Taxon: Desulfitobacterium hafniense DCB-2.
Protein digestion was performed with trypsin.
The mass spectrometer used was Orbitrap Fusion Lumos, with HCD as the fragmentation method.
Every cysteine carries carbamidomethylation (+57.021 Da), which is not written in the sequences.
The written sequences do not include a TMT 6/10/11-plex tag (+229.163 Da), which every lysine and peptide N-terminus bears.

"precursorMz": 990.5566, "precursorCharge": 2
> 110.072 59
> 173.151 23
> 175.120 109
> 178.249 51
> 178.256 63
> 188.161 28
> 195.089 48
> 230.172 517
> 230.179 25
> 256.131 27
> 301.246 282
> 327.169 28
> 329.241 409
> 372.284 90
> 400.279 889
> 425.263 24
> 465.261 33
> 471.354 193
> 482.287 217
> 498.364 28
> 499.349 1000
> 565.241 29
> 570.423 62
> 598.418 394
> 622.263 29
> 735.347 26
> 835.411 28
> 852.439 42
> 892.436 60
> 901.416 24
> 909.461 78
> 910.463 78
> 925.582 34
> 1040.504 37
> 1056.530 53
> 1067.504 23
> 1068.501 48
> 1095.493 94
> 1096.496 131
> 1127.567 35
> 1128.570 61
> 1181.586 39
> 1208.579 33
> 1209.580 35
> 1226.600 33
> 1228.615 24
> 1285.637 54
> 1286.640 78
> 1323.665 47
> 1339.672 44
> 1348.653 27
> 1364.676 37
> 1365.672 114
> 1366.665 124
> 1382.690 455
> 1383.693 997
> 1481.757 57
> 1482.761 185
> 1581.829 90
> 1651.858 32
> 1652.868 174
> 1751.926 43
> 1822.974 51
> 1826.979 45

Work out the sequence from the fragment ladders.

Precursor m/z 990.5566 at 2+ works out to 1979.099 Da neutral mass.

The y series goes from the C-terminus, and its starting value is water plus a proton (19.018):
y1 175.120: +156.102 = R
y3 425.263: +250.143 = a gap that could be H + L/I
y4 482.287: +57.024 = G
y ion 852.439: +370.152 = a gap of unknown composition
y ion 909.461: +57.022 = G
y ion 1056.530: +147.069 = F
y ion 1127.567: +71.037 = A
y ion 1228.615: +101.048 = T
y ion 1285.637: +57.022 = G
y ion 1382.690: +97.053 = P
y ion 1481.757: +99.067 = V
y ion 1651.858: +170.101 = a gap that could be A + V, or G + L/I
How far from the last y ion to MH+? 328.25 = V with the terminal +229.16

b series, reading in from the N-terminus, initial value a proton (1.007):
b1 329.241: +328.234 = V with the terminal +229.16
b2 400.279: +71.038 = A
b3 499.349: +99.070 = V
b4 598.418: +99.069 = V

Partial sequence: VAVVPGTAFG{370.152}G{250.143}R.

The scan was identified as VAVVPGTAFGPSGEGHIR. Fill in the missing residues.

370.152 = PSGE (calculated 370.149)
250.143 = HI (calculated 250.143)
Its calculated mass is 1979.079 Da, and the precursor gives 1979.099.

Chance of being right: 99%
Assignments:
- b3, 499.349
- b2, 400.279
- tag ion, 230.172
- y14, 1382.690
- b1, 329.241
- b4, 598.418
- a1, 301.246
- y4, 482.287
- a3, 471.354
- y14-17 13C, 1366.665
- y14-17, 1365.672
- y1, 175.120
- a2, 372.284
- y9 13C, 910.463
- y9, 909.461
- y13 13C, 1286.640
- a4, 570.423
- y9-17, 892.436
- imm H, 110.072
- y15, 1481.757
- y13, 1285.637
- y10, 1056.530
- int(GH), 195.089
- y8, 852.439
- y14-18, 1364.676
- y11, 1127.567
- y4-17, 465.261
- y17, 1651.858
- int(PSGEGH), 565.241
- int(PGTA), 327.169
- y8-17, 835.411
- int(PGT), 256.131
- y12, 1228.615
- y3, 425.263